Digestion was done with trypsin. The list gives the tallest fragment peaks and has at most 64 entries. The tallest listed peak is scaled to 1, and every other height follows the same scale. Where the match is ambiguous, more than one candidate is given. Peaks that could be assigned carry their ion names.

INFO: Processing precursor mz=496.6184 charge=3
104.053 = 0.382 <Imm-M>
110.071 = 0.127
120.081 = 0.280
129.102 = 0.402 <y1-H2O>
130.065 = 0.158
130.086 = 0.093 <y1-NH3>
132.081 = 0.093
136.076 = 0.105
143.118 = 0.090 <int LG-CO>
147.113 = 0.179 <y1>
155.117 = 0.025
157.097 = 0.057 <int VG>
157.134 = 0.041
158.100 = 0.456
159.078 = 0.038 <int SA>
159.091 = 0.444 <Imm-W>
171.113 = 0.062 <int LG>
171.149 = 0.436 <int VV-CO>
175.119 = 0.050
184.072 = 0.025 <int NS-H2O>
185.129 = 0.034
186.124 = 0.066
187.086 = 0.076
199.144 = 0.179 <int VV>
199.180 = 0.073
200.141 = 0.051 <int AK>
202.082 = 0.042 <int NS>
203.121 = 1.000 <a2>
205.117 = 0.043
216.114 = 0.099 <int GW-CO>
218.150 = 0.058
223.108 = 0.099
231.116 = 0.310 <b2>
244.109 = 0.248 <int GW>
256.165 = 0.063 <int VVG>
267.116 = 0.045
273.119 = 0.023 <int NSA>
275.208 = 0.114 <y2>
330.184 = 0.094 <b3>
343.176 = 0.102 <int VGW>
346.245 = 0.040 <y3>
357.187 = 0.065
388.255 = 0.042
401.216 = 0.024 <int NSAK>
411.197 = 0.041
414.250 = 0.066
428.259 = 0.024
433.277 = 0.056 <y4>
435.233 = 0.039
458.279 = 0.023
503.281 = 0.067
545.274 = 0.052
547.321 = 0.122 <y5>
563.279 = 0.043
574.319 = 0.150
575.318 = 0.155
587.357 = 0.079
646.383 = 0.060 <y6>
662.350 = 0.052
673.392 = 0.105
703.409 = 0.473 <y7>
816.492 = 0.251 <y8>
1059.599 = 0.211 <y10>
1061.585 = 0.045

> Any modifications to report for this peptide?
No, none to report.

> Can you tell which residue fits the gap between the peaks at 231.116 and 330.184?
The distance between the peaks is 99.068, which fits the residue mass of valine (V), 99.068.

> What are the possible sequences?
{"MVVVGWLGVNSAKK": "very strong, 99%"}

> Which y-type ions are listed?
y1, y2, y3, y4, y5, y6, y7, y8 and y10.

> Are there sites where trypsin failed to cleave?
It contains 1, located after K13.